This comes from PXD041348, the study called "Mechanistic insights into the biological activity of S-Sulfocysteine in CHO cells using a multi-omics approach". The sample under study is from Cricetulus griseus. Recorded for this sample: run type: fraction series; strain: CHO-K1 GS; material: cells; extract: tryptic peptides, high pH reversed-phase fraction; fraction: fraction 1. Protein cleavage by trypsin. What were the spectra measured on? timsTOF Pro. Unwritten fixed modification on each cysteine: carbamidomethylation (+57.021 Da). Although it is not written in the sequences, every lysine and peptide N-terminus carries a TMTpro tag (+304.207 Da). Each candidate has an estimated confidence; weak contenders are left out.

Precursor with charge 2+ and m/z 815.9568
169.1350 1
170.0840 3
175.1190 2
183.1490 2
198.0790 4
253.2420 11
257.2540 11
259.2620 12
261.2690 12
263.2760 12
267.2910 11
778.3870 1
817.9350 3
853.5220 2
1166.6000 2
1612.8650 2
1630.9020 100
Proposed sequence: SQEEPIQQLVR, probability 0.60
Fragment ions: 175.1190: y1, 778.3870: b4, 853.5220: y7, 1630.9020: precursor